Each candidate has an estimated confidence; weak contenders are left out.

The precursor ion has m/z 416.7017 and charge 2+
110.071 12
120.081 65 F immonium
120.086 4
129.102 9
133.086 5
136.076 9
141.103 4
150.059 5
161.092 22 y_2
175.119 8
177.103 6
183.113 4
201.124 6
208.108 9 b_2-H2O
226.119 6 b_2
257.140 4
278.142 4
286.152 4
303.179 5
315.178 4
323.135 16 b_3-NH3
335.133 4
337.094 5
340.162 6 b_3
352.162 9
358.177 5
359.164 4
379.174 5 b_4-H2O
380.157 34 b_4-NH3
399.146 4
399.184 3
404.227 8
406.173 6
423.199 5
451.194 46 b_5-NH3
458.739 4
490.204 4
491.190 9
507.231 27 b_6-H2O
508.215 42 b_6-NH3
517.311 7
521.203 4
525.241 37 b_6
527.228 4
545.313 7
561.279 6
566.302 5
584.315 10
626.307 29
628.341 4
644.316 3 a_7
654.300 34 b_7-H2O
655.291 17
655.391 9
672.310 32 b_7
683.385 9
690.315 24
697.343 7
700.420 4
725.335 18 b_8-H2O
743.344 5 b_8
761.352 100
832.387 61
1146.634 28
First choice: QPNGAGFAA
Confidence in the match: confident
Mods: none
Error: +1.6 ppm
Share of listed intensity explained: 45%
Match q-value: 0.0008
Protein match: Arf-GAP domain and FG repeat-containing protein 1 (AGFG1, P52594)
Organism: Homo sapiens
Observed mass: 831.389 Da

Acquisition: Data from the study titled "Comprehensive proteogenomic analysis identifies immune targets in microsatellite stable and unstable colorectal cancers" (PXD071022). The specimen is from Homo sapiens. Sample details: material: primary tumor tissue (colon); clinical group: colorectal adenocarcinoma; extract: HLA class I peptides (W6/32 immunoprecipitation). The peptides under study were measured in the absence of a protease digestion step. Measurements were performed with Orbitrap Ascend as the instrument.